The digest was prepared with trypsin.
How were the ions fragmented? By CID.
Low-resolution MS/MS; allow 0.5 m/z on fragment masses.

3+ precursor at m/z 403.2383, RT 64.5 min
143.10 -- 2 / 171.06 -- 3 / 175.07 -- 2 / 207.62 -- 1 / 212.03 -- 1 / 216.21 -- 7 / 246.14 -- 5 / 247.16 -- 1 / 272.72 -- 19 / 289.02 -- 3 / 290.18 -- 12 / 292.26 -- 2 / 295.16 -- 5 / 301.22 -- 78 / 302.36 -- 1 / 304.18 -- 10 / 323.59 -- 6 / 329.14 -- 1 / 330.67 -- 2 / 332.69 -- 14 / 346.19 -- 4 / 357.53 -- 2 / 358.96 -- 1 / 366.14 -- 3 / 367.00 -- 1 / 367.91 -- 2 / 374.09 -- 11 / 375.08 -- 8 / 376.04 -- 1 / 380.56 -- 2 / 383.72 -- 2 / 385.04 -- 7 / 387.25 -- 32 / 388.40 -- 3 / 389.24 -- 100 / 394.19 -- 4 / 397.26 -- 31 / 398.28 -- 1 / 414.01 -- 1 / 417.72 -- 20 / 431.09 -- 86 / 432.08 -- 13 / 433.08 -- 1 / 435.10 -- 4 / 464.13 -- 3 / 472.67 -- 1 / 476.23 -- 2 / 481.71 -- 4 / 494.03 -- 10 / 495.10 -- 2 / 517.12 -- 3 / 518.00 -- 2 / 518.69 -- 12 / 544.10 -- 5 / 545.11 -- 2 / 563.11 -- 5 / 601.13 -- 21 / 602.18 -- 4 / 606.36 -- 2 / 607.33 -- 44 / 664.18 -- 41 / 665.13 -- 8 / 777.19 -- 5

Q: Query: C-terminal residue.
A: R = arginine.

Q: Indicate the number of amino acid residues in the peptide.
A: It has 9 residues.

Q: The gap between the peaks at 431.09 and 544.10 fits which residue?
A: The spacing comes out at 113.01. That corresponds to leucine or isoleucine (L/I), residue mass 113.08.

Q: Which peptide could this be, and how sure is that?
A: (+229.16)-YTIGLGQAR
How sure: 99%

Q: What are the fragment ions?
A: [(246.14, "y2"), (374.09, "y3"), (431.09, "y4"), (216.21, "y4++"), (544.10, "y5"), (272.72, "y5++"), (601.13, "y6"), (301.22, "y6++"), (494.03, "b2"), (607.33, "b3"), (304.18, "b3++"), (664.18, "b4"), (332.69, "b4++"), (777.19, "b5"), (389.24, "b5++"), (417.72, "b6++"), (481.71, "b7++"), (517.12, "b8++"), (476.23, "b2-H2O"), (323.59, "b4-H2O++"), (397.26, "p-H2O+++"), (432.08, "y4 isotope"), (495.10, "b2 isotope"), (545.11, "y5 isotope"), (602.18, "y6 isotope"), (665.13, "b4 isotope")]

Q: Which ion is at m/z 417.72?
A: The peak at m/z 417.72 is the ion b6++, which here means the first 6 residues (YTIGLG), charge 2+.

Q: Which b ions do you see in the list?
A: b2, b3, b4, b5, b6, b7 and b8.

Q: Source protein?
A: Hydroxymethylglutaryl-CoA synthase, cytoplasmic (Hmgcs1, Q8JZK9), residues 47 to 55.